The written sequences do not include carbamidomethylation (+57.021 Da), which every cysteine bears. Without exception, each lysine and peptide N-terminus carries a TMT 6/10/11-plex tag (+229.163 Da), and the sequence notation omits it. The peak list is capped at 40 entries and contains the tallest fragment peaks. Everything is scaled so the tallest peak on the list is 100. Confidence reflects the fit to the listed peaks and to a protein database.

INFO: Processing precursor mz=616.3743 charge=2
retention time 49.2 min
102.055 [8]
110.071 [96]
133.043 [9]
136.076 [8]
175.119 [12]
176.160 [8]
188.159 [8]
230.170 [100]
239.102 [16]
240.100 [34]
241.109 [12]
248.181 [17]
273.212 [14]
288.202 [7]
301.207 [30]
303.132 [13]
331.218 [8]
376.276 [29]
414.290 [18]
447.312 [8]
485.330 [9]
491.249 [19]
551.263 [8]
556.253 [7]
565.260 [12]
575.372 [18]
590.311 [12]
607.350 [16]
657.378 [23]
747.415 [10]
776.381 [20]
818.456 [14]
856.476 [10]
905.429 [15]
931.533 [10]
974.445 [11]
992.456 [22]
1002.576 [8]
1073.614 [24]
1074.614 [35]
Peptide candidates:
1) ALAGDQAK (confident, 99%)
Mods: only the fixed ones
Molecular formula: C48[13C]8H96N12[15N]2O16
Intensity explained: 39%
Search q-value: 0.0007
Source protein: Pregnancy zone protein (LOC506828, F1MJK3)
Protein positions: 1169-1176
Organism: Bos taurus
Observed mass: 1230.734 Da
Specificity: one end was not made by the enzyme
Residues whose order the peaks leave open: G4-D5
Fragment ions: 376.276 y1 +K | 447.312 y2 +A | 575.372 y3 +Q | 747.415 y5 +GD | 818.456 y6 +A | 931.533 y7 +L | 301.207 b1 +A | 414.290 b2 +L | 485.330 b3 +A | 657.378 b5 +GD | 856.476 b7 +QA | 273.212 a1 | 230.170 intact tag

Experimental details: Derived from Bos taurus. Sample conditions: material: serum; time: 12-24 h after calving; mixed groups: retained placenta and physiologic puerperium samples plus pooled internal standard. Peptides were generated by digestion with trypsin. Source instrument: Q Exactive.